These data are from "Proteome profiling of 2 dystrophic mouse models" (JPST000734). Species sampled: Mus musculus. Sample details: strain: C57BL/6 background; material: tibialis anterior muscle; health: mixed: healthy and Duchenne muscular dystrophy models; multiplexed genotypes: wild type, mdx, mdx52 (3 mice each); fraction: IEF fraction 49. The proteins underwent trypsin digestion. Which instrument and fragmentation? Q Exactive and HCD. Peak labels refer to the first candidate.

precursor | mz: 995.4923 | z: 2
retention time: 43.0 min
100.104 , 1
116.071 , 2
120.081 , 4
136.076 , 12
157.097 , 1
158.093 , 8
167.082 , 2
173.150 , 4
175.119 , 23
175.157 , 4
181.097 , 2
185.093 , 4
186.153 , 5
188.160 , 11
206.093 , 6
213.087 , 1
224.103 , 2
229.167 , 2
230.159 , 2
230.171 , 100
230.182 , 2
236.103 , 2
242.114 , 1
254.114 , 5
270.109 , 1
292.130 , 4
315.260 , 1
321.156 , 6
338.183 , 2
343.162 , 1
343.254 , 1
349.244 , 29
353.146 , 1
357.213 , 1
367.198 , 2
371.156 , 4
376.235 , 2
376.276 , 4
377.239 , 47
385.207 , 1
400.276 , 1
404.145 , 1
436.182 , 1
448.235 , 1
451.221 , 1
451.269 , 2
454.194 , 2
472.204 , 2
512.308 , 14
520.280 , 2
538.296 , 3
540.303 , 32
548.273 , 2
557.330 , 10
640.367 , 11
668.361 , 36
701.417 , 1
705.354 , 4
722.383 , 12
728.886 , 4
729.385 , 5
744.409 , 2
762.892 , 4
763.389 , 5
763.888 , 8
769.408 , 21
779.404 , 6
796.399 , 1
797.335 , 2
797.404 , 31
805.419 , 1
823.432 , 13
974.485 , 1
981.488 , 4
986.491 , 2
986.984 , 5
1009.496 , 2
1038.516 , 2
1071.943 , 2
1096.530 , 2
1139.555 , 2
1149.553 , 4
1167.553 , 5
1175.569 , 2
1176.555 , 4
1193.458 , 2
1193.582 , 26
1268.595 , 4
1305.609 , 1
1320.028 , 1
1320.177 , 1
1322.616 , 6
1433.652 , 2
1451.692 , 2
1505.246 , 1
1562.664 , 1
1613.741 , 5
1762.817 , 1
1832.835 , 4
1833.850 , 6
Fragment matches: y1 +R 175.119 | y2 +Y 338.183 | y3 +L 451.269 | y4 +S 538.296 | y6 +PS 722.383 | y7 +T 823.432 | y9 +GE 1009.496 | y10 +S 1096.530 | y11 +P 1193.582 | y12 +E 1322.616 | y14 +YQ 1613.741 | b1 +(tmt)-F 377.239 | b2 +Y 540.303 | b3 +Q 668.361 | b4 +E 797.404 | b6 +PS 981.488 | b7 +G 1038.516 | b8 +E 1167.553 | b9 +T 1268.595 | y1-NH3 158.093 | y2-NH3 321.156 | y6-NH3 705.354 | y7-H2O 805.419 | y11-H2O 1175.569 | y11-NH3 1176.555 | y12-NH3 1305.609 | y13-NH3 1433.652 | b8-H2O 1149.553 | a1 349.244 | a2 512.308 | a3 640.367 | a4 769.408 | a8 1139.555 | parent-H2O++ 986.491 | parent-NH3++ 986.984 | int PS-CO 157.097 | int PS-H2O 167.082 | int PS 185.093 | int PSG-H2O 224.103 | int PSG 242.114 | int YQ 292.130 | int EPSG 371.156 | int PSSL 385.207 | int SSLY 451.221 | int PSGET 472.204 | int PSSLY 548.273 | imm F 120.081 | imm Y 136.076 | tag ion 230.171
Likeliest peptide: (tmt)-FYQEPSGETPSSLYR
Probability correct: 0.99
Alternatives: -
Matched intensity: 78%
Bond coverage: 13 of 14
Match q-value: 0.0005
Organism: Mus musculus
Order not fixed by the main ion series: P10-S11